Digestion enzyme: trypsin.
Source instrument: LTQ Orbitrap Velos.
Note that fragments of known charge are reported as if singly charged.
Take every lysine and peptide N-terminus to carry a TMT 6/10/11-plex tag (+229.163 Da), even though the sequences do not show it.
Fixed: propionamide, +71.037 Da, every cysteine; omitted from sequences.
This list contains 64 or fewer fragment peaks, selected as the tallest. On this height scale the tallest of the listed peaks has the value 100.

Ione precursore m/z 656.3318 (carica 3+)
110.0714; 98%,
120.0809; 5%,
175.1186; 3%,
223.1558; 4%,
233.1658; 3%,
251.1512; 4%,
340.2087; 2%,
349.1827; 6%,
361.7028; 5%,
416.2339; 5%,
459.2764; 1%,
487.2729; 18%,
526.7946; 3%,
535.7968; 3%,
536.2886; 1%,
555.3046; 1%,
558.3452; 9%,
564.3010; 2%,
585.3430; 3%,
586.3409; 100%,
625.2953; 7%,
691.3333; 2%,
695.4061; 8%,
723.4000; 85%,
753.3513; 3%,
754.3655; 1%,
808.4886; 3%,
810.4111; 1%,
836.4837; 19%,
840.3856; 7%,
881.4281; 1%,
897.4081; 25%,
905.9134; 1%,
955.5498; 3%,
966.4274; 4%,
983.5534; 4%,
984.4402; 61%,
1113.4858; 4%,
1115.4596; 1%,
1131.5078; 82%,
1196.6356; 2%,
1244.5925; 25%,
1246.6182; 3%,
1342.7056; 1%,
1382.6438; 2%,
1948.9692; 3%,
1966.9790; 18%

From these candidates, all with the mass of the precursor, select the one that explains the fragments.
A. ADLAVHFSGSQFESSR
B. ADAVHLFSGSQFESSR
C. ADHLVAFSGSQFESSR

ADAVHLFSGSQFESSR, candidate B. Looking at matched b and y ions, we get 14 for A, 19 for B and 14 for C.

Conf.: confident, 99%
Peak identities: 586.3409 = b(4) | 110.0714 = Imm-H | 723.4000 = b(5) | 1131.5078 = y(10) | 984.4402 = y(9) | 897.4081 = y(8) | 1244.5925 = y(11) | 836.4837 = b(6) | 1966.9790 = parent | 487.2729 = b(3) | 558.3452 = a(4) | 695.4061 = a(5) | 840.3856 = y(7) | 625.2953 = y(5) | 349.1827 = y(3) | 120.0809 = Imm-F | 416.2339 = b(2) | 983.5534 = b(7) | 966.4274 = y(9)-H2O | 223.1558 = HL-CO internal | 251.1512 = HL internal | 753.3513 = y(6) | 175.1186 = y(1) | 808.4886 = a(6) | 535.7968 = b(8)++ | 526.7946 = b(8)-H2O++ | 691.3333 = y(12)++ | 564.3010 = b(9)++ | 1196.6356 = b(10)-H2O | 459.2764 = a(3) | 555.3046 = b(9)-H2O++ | 1342.7056 = b(11)